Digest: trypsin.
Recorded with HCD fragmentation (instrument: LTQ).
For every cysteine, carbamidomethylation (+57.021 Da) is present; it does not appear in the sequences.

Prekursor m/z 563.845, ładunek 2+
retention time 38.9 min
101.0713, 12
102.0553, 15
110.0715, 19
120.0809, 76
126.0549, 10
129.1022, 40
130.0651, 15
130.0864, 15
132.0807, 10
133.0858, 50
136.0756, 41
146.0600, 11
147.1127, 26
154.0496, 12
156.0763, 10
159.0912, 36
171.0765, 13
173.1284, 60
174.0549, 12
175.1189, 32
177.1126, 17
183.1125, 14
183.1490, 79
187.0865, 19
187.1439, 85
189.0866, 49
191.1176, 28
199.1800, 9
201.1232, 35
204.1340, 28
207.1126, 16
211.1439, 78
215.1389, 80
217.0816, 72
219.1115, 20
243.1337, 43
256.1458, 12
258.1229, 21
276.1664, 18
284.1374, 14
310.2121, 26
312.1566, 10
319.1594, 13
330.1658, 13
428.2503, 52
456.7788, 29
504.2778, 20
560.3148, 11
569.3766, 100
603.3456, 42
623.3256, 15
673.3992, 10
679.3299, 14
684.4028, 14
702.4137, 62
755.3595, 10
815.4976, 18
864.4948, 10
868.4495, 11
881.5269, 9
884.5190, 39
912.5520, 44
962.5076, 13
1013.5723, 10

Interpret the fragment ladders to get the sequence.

At charge 2+, a precursor m/z of 563.845 gives a neutral mass of 1125.675 Da.

Starting from water plus a proton (19.018), the y series reads from the C-terminus:
y1 175.1189: +156.1011 = R
y2 276.1664: +101.0475 = T
y4 504.2778: +228.1114 = a gap, perhaps D + L/I, or E + V, or M + P
y5 603.3456: +99.0678 = V
y6 702.4137: +99.0681 = V
y7 815.4976: +113.0839 = L/I
y8 912.5520: +97.0544 = P
Last y ion to whole peptide (MH+): 214.13 = a gap, perhaps L/I + T

That gives <gap 214.13>PLVV<gap 228.1114>TR; these steps do not settle the rest. L is written for L/I.

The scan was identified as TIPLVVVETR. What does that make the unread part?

TI weighs 214.132, for the gap of 214.13.
VE weighs 228.111, for the gap of 228.1114.
The whole peptide comes to 1125.676 Da, against 1125.675 measured.

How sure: 99%
Peaks accounted for: immonium E (102.06), y1+ (175.12), a2+ (187.14), b2+ (215.14), y2+ (276.17), internal-PLV (310.21), internal-VET-H2O (312.16), internal-VET (330.17), y8++ (456.78), y4+ (504.28), y5+ (603.35), y6-H2O+ (684.40), y6+ (702.41), y7+ (815.50), y8+ (912.55)